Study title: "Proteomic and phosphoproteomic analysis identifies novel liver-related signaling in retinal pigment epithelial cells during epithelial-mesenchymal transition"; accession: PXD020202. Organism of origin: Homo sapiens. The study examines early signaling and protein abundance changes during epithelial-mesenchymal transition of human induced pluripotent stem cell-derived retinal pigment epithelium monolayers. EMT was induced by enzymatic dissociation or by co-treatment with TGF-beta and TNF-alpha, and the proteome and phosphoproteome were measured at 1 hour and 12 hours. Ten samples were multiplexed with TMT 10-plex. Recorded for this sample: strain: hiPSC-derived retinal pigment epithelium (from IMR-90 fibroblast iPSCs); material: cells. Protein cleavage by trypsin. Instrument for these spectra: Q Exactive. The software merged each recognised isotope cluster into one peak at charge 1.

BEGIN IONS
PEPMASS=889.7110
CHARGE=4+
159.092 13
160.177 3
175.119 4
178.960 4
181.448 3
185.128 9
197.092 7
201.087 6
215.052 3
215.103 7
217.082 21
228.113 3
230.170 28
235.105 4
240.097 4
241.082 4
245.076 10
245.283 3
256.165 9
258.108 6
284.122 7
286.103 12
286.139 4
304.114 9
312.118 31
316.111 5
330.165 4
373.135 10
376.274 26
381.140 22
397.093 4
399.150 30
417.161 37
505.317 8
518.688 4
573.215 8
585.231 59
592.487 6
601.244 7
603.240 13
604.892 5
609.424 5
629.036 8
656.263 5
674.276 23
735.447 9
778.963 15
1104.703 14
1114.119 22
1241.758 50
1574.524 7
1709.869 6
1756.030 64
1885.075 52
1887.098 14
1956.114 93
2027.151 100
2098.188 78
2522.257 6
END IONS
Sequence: [Acetyl]-ATDSWALAVDEQEAAAESLSNLHLK[TMT6plex]EEK[TMT6plex] (99%)
PTMs: acetylation on the N-terminus, a TMT 6/10/11-plex tag on K25 and a TMT 6/10/11-plex tag on K28 | Precursor mass error: +0.1 ppm | Intensity explained: 84% | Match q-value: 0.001 | Protein match: ATP-dependent RNA helicase DDX19B (DDX19B, Q9UMR2) | Residues: 2-29
Identified fragments: 159.09 W immonium, 185.13 int AL, 197.09 b(2)-H2O, 201.09 int EA, 215.10 b(2), 217.08 int TD, 230.17 tag ion, 240.10 int EQ-H2O, 245.08 int DE, 256.17 int ALA, 258.11 int EQ, 286.10 int TDS-H2O, 286.14 int AVD, 304.11 int TDS, 312.12 b(3)-H2O, 330.17 int ESL, 373.14 int DEQ, 376.27 y(1), 399.15 b(4)-H2O, 417.16 b(4), 505.32 y(2), 585.23 b(5)-H2O, 603.24 b(5), 629.04 y(12)+++, 656.26 b(6)-H2O, 674.28 b(6), 1104.70 y(5), 1114.12 y(16)++, 1241.76 y(6), 1756.03 y(11), 1885.08 y(12), 1956.11 y(13), 2027.15 y(14), 2098.19 y(15)